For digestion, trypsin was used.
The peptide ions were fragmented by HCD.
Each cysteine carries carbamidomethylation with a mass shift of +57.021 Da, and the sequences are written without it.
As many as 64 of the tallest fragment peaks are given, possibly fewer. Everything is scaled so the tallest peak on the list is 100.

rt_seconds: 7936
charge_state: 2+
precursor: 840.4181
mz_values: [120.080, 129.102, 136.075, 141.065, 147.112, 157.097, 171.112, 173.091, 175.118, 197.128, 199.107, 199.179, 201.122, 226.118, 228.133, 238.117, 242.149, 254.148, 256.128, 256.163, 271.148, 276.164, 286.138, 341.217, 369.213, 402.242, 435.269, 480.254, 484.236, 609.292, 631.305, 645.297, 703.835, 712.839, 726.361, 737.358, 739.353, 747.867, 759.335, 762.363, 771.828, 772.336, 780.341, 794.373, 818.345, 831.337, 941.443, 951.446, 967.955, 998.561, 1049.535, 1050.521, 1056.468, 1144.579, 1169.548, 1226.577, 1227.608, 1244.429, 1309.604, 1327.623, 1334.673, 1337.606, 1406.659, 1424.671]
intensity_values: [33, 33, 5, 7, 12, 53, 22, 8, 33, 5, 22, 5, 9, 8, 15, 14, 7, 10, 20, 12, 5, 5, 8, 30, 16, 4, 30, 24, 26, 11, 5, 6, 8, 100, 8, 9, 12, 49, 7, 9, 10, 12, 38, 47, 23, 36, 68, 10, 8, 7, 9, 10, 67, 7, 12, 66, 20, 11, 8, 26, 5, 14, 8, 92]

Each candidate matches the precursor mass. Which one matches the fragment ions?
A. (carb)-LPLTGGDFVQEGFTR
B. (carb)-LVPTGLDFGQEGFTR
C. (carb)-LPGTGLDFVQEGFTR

Selected: B, (carb)-LVPTGLDFGQEGFTR.

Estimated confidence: 99%
Labelled peaks:
712.84	y13++
1424.67	y13
941.44	y8
1056.47	y9
1226.58	y11
157.10	b1
794.37	y7
120.08	imm(F)
175.12	y1
129.10	a1
1327.62	y12
484.24	internal-PTGLD
480.25	y4
171.11	internal-GL
199.11	internal-PT
256.13	internal-PTG
369.21	internal-PTGL
238.12	internal-PTG-H2O
256.16	b2
1169.55	y10
609.29	y5
737.36	y6
762.36	y14++
1406.66	y13-H2O
703.84	y13-H2O++
1309.60	y12-H2O
286.14	internal-GLD
631.31	internal-PTGLDF
197.13	internal-VP
276.16	y2